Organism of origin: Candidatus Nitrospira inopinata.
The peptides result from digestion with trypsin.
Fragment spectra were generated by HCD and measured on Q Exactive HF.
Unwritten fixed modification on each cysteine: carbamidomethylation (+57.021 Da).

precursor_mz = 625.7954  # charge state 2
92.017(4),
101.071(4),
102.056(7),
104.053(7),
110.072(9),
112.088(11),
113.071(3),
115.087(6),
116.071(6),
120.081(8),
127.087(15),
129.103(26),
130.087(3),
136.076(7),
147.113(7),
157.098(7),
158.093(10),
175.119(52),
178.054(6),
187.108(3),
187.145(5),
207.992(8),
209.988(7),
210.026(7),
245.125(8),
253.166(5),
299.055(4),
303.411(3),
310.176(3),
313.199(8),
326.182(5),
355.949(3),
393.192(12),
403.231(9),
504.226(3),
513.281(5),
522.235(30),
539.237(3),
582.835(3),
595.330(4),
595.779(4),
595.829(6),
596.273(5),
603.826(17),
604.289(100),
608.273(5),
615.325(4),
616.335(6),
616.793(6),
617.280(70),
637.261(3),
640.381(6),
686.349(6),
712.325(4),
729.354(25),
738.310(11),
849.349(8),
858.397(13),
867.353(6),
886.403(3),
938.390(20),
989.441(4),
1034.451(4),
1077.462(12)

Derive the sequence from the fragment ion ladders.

Taking the precursor at m/z 625.7954 with its charge of 2+, we get a neutral mass of 1249.576 Da.

y ions: C-terminus first, starting mass water plus a proton (19.018):
y1 175.119: +156.101 = R
y3 393.192: +218.073 = maybe A + M(+15.99), or M + S; order not shown
y4 522.235: +129.043 = E
y5 637.261: +115.026 = D
y6 738.310: +101.049 = T
y7 867.353: +129.043 = E
y8 938.390: +71.037 = A
Gap from the last y ion to MH+: 312.19 = a gap consistent with R + R

Stepping through the b ions from the N-terminus, beginning from a proton (1.007):
b 157.098: +156.091 = maybe R, or G + V; order not shown
b 313.199: +156.101 = R
b 513.281: +200.082 = maybe A + E; order not shown
b 729.354: +216.073 = maybe D + T, or E + S; order not shown
b 858.397: +129.043 = E
b 989.441: +131.044 = M
From the last b ion to the whole peptide (MH+, less water): 243.13 = maybe D + K, or R + S; order not shown

Given the precursor mass, the b ion at 989.441 and the y ion at 175.119 break bonds that are 87.03 apart: S

Putting the steps together: [gap 156.091]RAETDEMSR. This is not a full sequence.

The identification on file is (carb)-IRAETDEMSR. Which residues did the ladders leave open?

156.091 Da is (carb)-I, whose residues add up to 156.090.
Whole peptide: calculated 1249.572 Da, measured 1249.576.

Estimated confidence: highly likely
Fragment annotation: 102.056 is imm(E); 104.053 is imm(M); 112.088 is imm(R-17); 129.103 is a1; 157.098 is b1; 158.093 is y1-17; 175.119 is y1; 245.125 is y2-17; 313.199 is b2; 393.192 is y3; 504.226 is y4-18; 513.281 is b4; 522.235 is y4; 539.237 is y9-17^2; 616.793 is p-18^2; 617.280 is p-17^2; 637.261 is y5; 712.325 is b6-17; 729.354 is b6; 738.310 is y6; 849.349 is y7-18; 858.397 is b7; 867.353 is y7; 938.390 is y8; 989.441 is b8; 1077.462 is y9-17